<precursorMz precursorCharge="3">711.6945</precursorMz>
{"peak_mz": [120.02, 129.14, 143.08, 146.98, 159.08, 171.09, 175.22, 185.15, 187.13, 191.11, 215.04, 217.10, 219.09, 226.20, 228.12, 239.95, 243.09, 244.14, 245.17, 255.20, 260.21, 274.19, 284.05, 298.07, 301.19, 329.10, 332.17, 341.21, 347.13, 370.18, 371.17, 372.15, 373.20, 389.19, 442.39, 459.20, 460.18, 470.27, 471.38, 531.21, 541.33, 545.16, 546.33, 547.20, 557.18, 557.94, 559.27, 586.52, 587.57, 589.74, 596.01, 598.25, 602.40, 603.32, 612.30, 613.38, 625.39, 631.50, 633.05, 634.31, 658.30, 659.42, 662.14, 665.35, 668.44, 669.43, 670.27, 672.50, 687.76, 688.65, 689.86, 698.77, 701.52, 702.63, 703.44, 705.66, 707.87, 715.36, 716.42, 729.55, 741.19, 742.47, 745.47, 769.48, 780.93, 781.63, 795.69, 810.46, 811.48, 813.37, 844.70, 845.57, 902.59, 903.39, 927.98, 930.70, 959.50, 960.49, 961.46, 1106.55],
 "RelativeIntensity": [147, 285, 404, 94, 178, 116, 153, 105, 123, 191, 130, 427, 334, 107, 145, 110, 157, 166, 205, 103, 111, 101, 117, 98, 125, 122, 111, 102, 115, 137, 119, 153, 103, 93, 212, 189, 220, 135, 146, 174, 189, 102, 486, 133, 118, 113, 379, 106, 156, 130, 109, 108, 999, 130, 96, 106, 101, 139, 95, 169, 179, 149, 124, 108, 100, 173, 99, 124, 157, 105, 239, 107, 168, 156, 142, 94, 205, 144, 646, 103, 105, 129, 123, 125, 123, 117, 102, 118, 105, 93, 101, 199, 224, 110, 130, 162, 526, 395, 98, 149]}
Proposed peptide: SMIGAVVGSQPFGGEGLSGTGPK
Match confidence: very strong
Mods: none | Formula: C92H149N25O31S | Precursor mass error: +2.1 ppm | Bonds covered: 17 of 22 | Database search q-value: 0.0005 | Order not fixed by the main ion series: S1-M2, S9-Q10, G19-T20, P22-K23
Fragment matches: y2 244.14, y3 301.19, y5 459.20, y6 546.33, y7 659.42, y8 716.42, y9 845.57, y11 959.50, y12 1106.55, y13^2+ 602.40, b2 219.09, b3 332.17, b4 389.19, b5 460.18, b6 559.27, b7 658.30, b8 715.36, y1-H2O 129.14, y2-H2O 226.20, b6-H2O 541.33, a2 191.11, immonium F 120.02, y6 13C 547.20, y11 13C 960.49

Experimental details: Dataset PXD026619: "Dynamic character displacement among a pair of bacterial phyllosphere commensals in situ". Species listed for the study: Rhizobium sp. Leaf68 and Sphingomonas sp. Leaf257. Two leaf commensal bacteria, Sphingomonas Leaf257 and Rhizobium Leaf68, were recovered from Arabidopsis phyllosphere after mono- or co-colonization and their proteomes compared. Growth on agar served as a reference to in planta conditions. The aim was to test whether co-occurrence shifts proteome allocation. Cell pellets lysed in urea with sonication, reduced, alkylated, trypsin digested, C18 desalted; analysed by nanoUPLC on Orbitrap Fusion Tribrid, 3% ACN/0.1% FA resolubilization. Protein cleavage by trypsin. Mass spectrometer: Orbitrap Fusion. Fragmentation method: HCD. Fragment masses are of low resolution, good to about 0.5 m/z.